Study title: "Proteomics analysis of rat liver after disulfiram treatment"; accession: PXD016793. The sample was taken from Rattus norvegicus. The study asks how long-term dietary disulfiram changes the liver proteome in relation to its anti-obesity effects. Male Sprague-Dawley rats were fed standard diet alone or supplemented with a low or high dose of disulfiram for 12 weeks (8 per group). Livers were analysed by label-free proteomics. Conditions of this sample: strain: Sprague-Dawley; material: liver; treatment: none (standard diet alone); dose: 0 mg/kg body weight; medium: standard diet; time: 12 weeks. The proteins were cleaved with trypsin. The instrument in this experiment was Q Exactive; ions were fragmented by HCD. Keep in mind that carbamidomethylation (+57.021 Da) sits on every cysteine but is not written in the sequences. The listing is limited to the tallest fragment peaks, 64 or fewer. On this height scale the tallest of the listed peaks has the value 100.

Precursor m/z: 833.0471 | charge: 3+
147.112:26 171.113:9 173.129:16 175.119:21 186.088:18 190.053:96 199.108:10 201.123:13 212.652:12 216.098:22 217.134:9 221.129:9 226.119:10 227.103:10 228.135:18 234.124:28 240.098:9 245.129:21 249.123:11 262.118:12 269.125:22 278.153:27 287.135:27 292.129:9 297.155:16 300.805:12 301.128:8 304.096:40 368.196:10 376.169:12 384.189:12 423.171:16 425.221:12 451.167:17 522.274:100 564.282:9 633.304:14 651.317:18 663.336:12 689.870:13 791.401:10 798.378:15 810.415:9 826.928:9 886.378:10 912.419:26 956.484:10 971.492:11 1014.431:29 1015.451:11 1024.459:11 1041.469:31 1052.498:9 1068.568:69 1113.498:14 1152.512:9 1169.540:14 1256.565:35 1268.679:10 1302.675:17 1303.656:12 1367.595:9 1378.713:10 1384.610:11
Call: [+42.0106]-M[+15.9949]NFSGKYQVQSQENFEPFMK
Certainty: 99%
PTMs: acetylation on the N-terminus and oxidation on M1 | Molecular formula: C111H161N27O35S2 | Precursor mass error: +4.2 ppm | Matched intensity: 62% | Precursor neutral mass: 2496.119 Da | Order not fixed by the main ion series: S4-Y7
Marked peaks: 147.112 -> y(1); 190.053 -> b(1); 199.108 -> int. EP-CO; 216.098 -> int. QS; 217.134 -> int. PF-CO; 227.103 -> int. EP; 228.135 -> int. QV; 234.124 -> int. NF-CO; 240.098 -> b(2)-CH4SO; 245.129 -> int. PF; 262.118 -> int. NF; 278.153 -> y(2); 292.129 -> int. YQ; 304.096 -> b(2); 376.169 -> int. PFM; 423.171 -> a(3); 425.221 -> y(3); 451.167 -> b(3); 522.274 -> y(4); 633.304 -> y(5)-H2O; 651.317 -> y(5); 798.378 -> y(6); 886.378 -> b(7); 912.419 -> y(7); 1014.431 -> b(8); 1024.459 -> y(8)-NH3; 1041.469 -> y(8); 1113.498 -> b(9); 1152.512 -> y(9)-NH3; 1169.540 -> y(9); 1256.565 -> y(10); 1367.595 -> y(11)-NH3; 1384.610 -> y(11)